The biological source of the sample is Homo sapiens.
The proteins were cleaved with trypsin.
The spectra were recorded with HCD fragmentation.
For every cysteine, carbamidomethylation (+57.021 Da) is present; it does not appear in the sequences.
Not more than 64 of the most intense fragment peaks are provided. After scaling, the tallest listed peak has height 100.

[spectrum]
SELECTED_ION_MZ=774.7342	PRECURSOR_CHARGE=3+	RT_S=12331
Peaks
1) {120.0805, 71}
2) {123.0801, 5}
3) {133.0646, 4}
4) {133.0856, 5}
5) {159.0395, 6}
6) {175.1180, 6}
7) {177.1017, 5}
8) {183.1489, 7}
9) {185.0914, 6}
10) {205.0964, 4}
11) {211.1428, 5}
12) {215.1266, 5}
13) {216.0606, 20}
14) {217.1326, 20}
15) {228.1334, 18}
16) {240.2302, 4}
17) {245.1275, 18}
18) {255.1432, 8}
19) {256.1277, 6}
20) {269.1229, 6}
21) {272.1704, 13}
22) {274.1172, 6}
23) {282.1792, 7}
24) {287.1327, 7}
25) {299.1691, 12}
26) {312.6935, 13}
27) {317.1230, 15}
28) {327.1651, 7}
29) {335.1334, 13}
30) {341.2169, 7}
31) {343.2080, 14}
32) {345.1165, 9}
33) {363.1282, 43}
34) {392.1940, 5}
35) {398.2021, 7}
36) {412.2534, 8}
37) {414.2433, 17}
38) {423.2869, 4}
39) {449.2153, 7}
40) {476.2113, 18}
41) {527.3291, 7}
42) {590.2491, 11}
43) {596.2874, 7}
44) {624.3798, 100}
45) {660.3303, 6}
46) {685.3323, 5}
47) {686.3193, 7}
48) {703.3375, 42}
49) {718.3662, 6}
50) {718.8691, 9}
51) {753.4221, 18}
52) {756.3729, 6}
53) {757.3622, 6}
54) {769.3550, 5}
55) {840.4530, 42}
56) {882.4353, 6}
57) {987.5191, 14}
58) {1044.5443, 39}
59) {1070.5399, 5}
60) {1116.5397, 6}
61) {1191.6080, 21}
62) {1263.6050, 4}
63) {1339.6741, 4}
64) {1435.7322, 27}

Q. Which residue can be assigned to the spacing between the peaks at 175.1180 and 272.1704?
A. With a residue mass of 97.0528, proline (P) matches the gap of 97.0524.

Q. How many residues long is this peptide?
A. 21 amino acid residues.

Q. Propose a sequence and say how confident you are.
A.
#1 [Carbamyl]-N[Deamidated]GFLNLALPFFGFSEPLAAPR (confident, 99%)

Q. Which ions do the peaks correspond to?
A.
- immonium F, 120.0805
- b1, 159.0395
- y1, 175.1180
- internal GF-CO, 177.1017
- internal LP-CO, 183.1489
- internal GF, 205.0964
- internal LP, 211.1428
- b2, 216.0606
- internal PF-CO, 217.1326
- internal LN, 228.1334
- internal PF, 245.1275
- y2-NH3, 255.1432
- y2, 272.1704
- internal ALP, 282.1792
- internal NLA, 299.1691
- y6++, 312.6935
- a3, 335.1334
- internal LNL, 341.2169
- y3, 343.2080
- b3-H2O, 345.1165
- b3, 363.1282
- internal PFF, 392.1940
- internal LNLA, 412.2534
- y4, 414.2433
- internal PFFG, 449.2153
- b4, 476.2113
- y5, 527.3291
- b5, 590.2491
- internal PFFGF, 596.2874
- y6, 624.3798
- b6-H2O, 685.3323
- b6, 703.3375
- y13++, 718.3662
- y13++ 13C, 718.8691
- y7, 753.4221
- y8, 840.4530
- y9, 987.5191
- y10, 1044.5443
- y11, 1191.6080
- y13, 1435.7322

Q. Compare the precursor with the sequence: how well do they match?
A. The deviation from the calculated m/z of 774.7354 is -1.6 ppm.

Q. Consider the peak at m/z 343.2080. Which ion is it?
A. m/z 343.2080 represents y3, namely the last 3 residues (APR), charge 1+.

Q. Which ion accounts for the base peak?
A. It is y6 at m/z 624.3798: the last 6 residues (PLAAPR), charge 1+.